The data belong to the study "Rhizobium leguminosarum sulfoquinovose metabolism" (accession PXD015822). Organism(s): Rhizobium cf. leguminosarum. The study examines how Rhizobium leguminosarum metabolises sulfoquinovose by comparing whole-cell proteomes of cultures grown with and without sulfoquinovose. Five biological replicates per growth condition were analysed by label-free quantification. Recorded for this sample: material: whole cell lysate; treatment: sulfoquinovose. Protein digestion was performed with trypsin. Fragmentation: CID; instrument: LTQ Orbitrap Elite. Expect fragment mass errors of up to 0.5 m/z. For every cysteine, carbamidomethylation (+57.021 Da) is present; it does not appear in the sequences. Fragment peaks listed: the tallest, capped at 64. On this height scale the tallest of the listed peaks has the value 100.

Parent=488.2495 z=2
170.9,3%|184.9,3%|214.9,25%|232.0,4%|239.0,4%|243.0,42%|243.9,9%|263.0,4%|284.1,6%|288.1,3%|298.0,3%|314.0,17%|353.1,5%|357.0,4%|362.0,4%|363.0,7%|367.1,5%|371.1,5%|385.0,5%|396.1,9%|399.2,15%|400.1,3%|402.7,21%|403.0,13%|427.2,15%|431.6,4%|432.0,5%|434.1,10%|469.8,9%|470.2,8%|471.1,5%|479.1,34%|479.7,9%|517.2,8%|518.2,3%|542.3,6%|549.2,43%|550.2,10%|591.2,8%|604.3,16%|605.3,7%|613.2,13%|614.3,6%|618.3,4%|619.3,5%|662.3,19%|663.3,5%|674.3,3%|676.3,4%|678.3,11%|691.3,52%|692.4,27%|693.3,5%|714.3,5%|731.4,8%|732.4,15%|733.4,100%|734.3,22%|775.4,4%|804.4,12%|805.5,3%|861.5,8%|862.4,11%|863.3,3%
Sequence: LEAIDAMGR - 50%; else IEAIDAMGR - 50%
Mass alone cannot separate the I and L versions.
Matched peaks (first sequence):
170.9,3% ?|184.9,3% ?|214.9,25% a2 or y2-NH3|232.0,4% y2|239.0,4% ?|243.0,42% b2|243.9,9% ?|263.0,4% ?|284.1,6% ?|288.1,3% ?|298.0,3% ?|314.0,17% b3|353.1,5% ?|357.0,4% ?|362.0,4% ?|363.0,7% y3|367.1,5% ?|371.1,5% ?|385.0,5% ?|396.1,9% ?|399.2,15% a4|400.1,3% ?|402.7,21% ?|403.0,13% ?|427.2,15% b4|431.6,4% ?|432.0,5% ?|434.1,10% y4|469.8,9% ?|470.2,8% ?|471.1,5% ?|479.1,34% parent-H2O²⁺|479.7,9% ?|517.2,8% ?|518.2,3% ?|542.3,6% b5|549.2,43% y5|550.2,10% y5+i|591.2,8% ?|604.3,16% ?|605.3,7% ?|613.2,13% b6|614.3,6% b6+i|618.3,4% ?|619.3,5% ?|662.3,19% y6|663.3,5% y6+i|674.3,3% ?|676.3,4% ?|678.3,11% ?|691.3,52% ?|692.4,27% ?|693.3,5% ?|714.3,5% ?|731.4,8% ?|732.4,15% ?|733.4,100% y7|734.3,22% y7+i|775.4,4% ?|804.4,12% ?|805.5,3% ?|861.5,8% ?|862.4,11% y8|863.3,3% y8+i